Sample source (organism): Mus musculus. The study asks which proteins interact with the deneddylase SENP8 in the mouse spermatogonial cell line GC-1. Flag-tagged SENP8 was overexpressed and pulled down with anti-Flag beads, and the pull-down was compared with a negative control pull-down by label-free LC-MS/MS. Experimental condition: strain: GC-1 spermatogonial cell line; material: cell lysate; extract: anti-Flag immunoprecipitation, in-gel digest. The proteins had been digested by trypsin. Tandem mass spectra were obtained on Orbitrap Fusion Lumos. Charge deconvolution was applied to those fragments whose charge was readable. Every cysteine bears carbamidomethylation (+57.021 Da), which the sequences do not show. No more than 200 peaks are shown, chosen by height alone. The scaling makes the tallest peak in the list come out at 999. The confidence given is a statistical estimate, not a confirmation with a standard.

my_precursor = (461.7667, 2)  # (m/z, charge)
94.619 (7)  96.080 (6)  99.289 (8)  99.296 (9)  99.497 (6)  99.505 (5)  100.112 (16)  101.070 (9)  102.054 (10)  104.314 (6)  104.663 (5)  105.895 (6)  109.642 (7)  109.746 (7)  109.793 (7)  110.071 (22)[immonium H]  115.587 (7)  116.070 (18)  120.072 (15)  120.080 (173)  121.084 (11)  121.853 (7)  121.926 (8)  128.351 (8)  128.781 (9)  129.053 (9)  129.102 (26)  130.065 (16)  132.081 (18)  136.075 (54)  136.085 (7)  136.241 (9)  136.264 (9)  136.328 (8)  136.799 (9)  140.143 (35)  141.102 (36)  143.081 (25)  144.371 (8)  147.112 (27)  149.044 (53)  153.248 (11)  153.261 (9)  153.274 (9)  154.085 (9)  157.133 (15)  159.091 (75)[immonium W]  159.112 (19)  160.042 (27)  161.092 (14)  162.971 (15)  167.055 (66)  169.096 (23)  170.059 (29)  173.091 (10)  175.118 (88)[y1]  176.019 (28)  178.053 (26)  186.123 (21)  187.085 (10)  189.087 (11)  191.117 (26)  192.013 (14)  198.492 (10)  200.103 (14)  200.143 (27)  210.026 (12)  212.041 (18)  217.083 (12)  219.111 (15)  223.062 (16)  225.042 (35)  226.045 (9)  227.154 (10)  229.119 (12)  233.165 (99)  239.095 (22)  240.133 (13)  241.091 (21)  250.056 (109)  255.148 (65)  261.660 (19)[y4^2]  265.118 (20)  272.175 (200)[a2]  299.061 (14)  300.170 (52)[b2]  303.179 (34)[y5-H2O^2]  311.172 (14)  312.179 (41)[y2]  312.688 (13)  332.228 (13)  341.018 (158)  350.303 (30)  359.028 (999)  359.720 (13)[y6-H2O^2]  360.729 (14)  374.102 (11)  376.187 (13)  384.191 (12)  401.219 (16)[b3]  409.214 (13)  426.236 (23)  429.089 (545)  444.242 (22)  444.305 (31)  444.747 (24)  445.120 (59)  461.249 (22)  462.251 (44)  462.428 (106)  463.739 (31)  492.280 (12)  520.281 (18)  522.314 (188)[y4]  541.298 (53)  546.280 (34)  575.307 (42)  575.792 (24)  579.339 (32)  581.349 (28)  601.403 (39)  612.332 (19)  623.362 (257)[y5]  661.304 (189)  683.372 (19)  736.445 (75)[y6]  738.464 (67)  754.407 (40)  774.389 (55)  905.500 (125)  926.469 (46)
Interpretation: WLTPLHR [firm]
Calculated mass: 921.5185 Da | Precursor error: +0.4 ppm | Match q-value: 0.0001 | Order not shown by the fragments: P4-L5